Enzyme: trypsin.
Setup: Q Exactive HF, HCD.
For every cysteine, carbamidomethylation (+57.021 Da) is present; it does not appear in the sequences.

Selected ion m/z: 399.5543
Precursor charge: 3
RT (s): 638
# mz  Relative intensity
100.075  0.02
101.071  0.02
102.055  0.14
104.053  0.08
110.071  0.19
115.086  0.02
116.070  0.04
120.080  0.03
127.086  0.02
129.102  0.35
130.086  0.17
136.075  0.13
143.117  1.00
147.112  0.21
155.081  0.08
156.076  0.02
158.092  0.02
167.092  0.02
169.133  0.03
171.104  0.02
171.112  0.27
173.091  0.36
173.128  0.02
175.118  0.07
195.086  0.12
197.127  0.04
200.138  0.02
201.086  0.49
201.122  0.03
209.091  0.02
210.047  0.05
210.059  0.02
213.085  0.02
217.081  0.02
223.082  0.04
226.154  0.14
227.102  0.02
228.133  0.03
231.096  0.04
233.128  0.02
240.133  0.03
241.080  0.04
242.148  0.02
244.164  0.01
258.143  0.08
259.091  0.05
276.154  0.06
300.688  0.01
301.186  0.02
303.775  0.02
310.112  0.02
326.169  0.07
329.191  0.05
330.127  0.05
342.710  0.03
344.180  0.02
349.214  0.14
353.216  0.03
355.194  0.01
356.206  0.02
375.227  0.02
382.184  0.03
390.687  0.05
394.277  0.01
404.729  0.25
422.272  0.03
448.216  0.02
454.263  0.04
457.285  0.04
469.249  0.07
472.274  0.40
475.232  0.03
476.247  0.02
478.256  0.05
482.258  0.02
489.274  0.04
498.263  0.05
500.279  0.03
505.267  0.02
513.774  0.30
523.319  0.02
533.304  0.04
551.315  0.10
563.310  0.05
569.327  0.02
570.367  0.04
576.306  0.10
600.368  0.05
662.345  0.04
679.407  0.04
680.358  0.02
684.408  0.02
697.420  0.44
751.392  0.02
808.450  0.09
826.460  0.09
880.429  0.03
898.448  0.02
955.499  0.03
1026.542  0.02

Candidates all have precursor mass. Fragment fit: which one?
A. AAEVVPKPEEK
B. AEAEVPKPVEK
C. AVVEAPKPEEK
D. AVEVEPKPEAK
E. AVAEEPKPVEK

Option E. Matched b and y ions by option: 4 for A, 10 for B, 6 for C, 5 for D and 15 for E.

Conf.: confident, 99%
Fragment annotation: immonium E (102.06), y1-H2O (129.10), y1-NH3 (130.09), a2 (143.12), y1 (147.11), internal-PV-CO (169.13), b2 (171.11), internal-AE-CO (173.09), internal-PV (197.13), internal-AE (201.09), internal-EP-H2O (209.09), internal-PK (226.15), internal-EP (227.10), internal-EE-CO (231.10), internal-EE-H2O (241.08), b3 (242.15), y2-H2O (258.14), internal-EE (259.09), y2 (276.15), y5 2+ (300.69), internal-PVE (326.17), internal-AEE (330.13), y6 2+ (349.21), internal-EPK (355.19), y7-H2O 2+ (404.73), internal-PKPV (422.27), y4-H2O (454.26), y8-H2O 2+ (469.25), y4 (472.27), y8 2+ (478.26), y9 2+ (513.77), internal-PKPVE (551.32), y10 2+ (563.31), y5 (600.37), y6-H2O (679.41), y6 (697.42), y7-H2O (808.45), y7 (826.46), y8 (955.50), y9 (1026.54)